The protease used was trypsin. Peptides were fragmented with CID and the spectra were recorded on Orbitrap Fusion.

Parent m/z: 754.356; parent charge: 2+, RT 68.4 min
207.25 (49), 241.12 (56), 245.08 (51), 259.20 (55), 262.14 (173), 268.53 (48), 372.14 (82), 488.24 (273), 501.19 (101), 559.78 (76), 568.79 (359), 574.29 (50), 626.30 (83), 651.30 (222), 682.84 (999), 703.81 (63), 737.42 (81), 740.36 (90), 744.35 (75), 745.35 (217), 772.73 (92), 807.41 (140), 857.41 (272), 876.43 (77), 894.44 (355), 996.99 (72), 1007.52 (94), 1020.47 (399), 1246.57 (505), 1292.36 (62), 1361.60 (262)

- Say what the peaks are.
  262.14 → y2 +DK
488.24 → y4 +PE
651.30 → y5 +Y
807.41 → y6 +R
894.44 → y7 +S
1007.52 → y8 +L
568.79 → y9(2+) +E
626.30 → y10(2+) +D
682.84 → y11(2+) +L
372.14 → b3 +[Formyl]-DLD
501.19 → b4 +E
857.41 → b7 +LSR
1020.47 → b8 +Y
1246.57 → b10 +PE
1361.60 → b11 +D
876.43 → y7-18
559.78 → y9-18(2+)
745.35 → parent-18(2+)
245.08 → int. DE

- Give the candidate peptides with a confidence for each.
  [Formyl]-DLDELSRYPEDK
Conf.: 90%
Close rivals: none found

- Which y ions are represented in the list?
  y2, y4, y5, y6, y7, y8, y9, y10 and y11.

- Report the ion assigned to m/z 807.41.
  Peak at m/z 807.41, assigned y6: the last 6 residues (RYPEDK), charge 1+.

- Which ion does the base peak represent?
  Identity of m/z 682.84: y11(2+) - the last 11 residues (LDELSRYPEDK), charge 2+.

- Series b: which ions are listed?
  b3, b4, b7, b8, b10 and b11.